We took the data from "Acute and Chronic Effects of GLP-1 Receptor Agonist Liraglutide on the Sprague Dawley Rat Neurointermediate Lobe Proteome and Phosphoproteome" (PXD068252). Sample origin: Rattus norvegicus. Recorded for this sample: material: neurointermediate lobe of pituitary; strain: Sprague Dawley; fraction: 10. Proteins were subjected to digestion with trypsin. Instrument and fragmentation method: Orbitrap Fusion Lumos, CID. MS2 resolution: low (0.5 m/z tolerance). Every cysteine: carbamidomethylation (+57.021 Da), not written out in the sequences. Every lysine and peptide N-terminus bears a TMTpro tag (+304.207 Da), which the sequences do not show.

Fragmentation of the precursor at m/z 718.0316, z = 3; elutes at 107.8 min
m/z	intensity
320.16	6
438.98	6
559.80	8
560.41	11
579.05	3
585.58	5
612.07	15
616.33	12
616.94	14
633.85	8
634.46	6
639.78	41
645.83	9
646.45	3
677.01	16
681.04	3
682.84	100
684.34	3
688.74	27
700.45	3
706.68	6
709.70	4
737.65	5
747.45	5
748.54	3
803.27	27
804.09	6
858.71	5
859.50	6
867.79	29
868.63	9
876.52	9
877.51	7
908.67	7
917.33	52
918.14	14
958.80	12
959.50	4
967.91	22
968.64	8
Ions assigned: 320.16 y3 +TEA, 634.46 b3 +EVT, 747.45 b4 +L, 876.52 b5 +E, 737.65 b10++, 803.27 b11++ +M, 867.79 b12++ +E, 917.33 b13++ +V, 967.91 b14++ +T, 958.80 b14-H2O++, 616.33 b8++ or b3-H2O, 748.54 b4 isotope
Best hit: EVTLENQLQNMEVTEA [strong, 90%]
Error: +1.8 ppm
Share of listed intensity explained: 35%
Backbone bonds with an ion: 8 of 15
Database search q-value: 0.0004
Protein: Serine--tRNA ligase, cytoplasmic (Sars1, Q6P799)
Location: 497-512
Species: Rattus norvegicus
Measured neutral mass: 2151.073 Da
Residues the ladder does not order: E1-T3, N6-N10, E15-A16